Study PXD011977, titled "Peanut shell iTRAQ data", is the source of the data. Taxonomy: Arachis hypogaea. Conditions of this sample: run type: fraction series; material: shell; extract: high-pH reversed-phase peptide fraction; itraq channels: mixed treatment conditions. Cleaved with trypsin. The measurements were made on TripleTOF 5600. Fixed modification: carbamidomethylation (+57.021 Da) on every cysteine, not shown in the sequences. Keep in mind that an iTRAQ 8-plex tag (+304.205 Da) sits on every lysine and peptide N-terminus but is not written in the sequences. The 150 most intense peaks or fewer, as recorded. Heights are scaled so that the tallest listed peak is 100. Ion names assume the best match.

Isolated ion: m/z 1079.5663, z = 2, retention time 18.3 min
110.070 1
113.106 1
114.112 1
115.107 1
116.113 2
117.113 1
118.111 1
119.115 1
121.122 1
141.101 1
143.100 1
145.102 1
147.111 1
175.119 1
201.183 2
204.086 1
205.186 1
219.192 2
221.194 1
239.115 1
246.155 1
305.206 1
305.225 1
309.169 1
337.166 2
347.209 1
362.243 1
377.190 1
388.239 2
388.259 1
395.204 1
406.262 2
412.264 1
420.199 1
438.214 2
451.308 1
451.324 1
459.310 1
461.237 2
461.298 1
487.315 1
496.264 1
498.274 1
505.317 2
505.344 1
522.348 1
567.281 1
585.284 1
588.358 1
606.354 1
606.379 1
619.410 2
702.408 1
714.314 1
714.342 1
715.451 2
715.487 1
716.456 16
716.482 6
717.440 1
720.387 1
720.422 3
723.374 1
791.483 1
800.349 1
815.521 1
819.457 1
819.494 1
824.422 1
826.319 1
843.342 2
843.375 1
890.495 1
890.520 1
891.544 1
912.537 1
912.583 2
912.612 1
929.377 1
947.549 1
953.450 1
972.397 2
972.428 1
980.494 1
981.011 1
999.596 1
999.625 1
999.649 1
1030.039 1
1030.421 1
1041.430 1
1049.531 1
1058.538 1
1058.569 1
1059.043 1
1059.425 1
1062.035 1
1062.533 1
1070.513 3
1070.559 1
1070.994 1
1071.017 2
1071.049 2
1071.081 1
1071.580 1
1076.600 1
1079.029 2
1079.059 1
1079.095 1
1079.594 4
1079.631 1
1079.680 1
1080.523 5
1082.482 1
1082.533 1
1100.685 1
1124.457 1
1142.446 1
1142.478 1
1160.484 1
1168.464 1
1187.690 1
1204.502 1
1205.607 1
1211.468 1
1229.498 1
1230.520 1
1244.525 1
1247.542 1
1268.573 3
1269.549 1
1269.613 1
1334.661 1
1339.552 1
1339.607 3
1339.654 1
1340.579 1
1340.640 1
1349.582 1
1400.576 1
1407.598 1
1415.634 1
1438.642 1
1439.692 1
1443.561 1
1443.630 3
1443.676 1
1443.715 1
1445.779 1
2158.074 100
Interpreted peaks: 175.119 y1+, 246.155 y2+, 347.209 y3+, 723.374 y6+, 824.422 y7+, 1082.533 y9+, 1268.573 y11+, 1339.607 y12+, 406.262 b1+, 606.379 b3+, 720.422 b4+, 819.494 b5+, 890.520 b6+, 947.549 b7+, 1076.600 b8+, 1334.661 b10+, 487.315 b2-H2O+, 588.358 b3-H2O+, 702.408 b4-H2O+, 1058.569 b8-H2O+, 1070.559 prec-H2O++, 113.106 tag reporter, 114.112 tag reporter, 115.107 tag reporter, 116.113 tag reporter, 117.113 tag reporter, 118.111 tag reporter, 119.115 tag reporter, 121.122 tag reporter
Proposed sequence: TVTNVAGEEETYVNTAR (prob. 0.90)
Elemental formula: C84[13C]7H148N25[15N]O34
Calculated monoisotopic mass: 2157.0856 Da
Matched intensity: 12%
Backbone bonds with an ion: 12 of 16
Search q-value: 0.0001
Neutral mass: 2157.118 Da